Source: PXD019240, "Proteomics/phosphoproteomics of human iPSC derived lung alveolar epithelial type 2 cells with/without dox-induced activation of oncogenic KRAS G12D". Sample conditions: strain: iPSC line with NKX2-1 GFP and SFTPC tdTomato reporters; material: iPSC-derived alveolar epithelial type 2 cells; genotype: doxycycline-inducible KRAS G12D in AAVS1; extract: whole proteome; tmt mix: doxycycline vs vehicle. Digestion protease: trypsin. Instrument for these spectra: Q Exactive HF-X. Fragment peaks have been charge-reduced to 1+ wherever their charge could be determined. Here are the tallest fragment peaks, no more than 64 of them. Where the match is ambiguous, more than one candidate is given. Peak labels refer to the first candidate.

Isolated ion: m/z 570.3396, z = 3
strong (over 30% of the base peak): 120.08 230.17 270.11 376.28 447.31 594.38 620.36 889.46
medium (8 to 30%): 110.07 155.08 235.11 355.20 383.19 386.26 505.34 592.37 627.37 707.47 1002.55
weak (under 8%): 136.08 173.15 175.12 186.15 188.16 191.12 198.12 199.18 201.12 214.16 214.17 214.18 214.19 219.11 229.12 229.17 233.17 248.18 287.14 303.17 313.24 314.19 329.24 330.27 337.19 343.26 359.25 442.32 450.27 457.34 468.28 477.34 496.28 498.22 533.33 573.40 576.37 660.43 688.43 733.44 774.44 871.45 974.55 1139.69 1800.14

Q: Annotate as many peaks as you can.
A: y1 +K[TMT6plex] (376.28), y2 +A (447.31), y3 +F (594.38), y4 +I (707.47), b3 +DFK[TMT6plex] (620.36), b5 +PG (774.44), b6 +D (889.46), b7 +L (1002.55), y1-NH3 (359.25), y3-H2O (576.37), b6-H2O (871.45), a2 (235.11), a3 (592.37), a7 (974.55), internal PG (155.08), internal FA-CO (191.12), internal DL-CO (201.12), internal FA (219.11), internal DL (229.12), internal PGD (270.11), internal PGDL (383.19), internal FK[TMT6plex]-CO (477.34), internal PGDLI (496.28), internal FK[TMT6plex] (505.34), internal K[TMT6plex]PGD (627.37), immonium F (120.08), whole tag (230.17)

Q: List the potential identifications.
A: DFK[TMT6plex]PGDLIFAK[TMT6plex]
ID confidence: 99%

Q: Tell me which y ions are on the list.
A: y1, y2, y3 and y4.